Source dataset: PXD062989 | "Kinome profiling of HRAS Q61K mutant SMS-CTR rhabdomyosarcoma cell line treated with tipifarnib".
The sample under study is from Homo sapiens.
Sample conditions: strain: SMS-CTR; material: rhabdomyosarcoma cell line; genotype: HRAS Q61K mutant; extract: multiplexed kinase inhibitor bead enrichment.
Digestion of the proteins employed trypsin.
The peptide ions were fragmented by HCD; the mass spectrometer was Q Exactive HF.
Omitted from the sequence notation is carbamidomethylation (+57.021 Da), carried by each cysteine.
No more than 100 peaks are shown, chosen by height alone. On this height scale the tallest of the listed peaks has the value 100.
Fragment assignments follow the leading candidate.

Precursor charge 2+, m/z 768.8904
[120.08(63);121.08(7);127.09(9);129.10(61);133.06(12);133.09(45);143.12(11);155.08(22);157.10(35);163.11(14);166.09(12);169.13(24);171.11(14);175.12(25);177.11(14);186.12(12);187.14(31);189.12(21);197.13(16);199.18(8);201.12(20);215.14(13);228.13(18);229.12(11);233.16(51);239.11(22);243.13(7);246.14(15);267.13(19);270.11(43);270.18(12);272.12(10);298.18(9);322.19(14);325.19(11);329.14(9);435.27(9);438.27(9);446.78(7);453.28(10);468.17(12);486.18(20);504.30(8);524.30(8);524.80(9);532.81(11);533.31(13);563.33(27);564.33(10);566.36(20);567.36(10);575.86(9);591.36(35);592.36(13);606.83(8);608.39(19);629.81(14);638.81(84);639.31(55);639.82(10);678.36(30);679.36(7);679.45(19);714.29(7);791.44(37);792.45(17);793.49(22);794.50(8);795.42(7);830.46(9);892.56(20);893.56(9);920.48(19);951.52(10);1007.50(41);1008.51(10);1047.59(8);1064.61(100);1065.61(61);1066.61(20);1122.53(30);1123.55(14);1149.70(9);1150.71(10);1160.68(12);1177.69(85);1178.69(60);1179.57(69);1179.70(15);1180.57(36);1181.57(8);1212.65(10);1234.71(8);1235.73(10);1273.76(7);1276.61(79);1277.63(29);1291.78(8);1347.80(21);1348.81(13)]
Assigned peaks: [(175.12, "y1 +R"), (322.19, "y2 +F"), (435.27, "y3 +L"), (563.33, "y4 +Q"), (678.36, "y5 +D"), (791.44, "y6 +I"), (920.48, "y7 +E"), (1122.53, "y9 +DS"), (1179.57, "y10 +G"), (1276.61, "y11 +P"), (638.81, "y11++"), (629.81, "y11-H2O++"), (233.16, "a2"), (270.11, "internal-PGD"), (486.18, "internal-PGDSE"), (120.08, "imm(F)"), (121.08, "imm(F) M+1"), (564.33, "y4 M+1"), (639.31, "y11++ M+1"), (639.82, "y11++ M+2"), (679.36, "y5 M+1"), (792.45, "y6 M+1"), (1180.57, "y10 M+1"), (1181.57, "y10 M+2"), (1277.63, "y11 M+1")]
Best match: LFPGDSEIDQLFR
Probability correct: 99%
Mods: none
Matched intensity: 37%
Backbone bonds with an ion: 10 of 12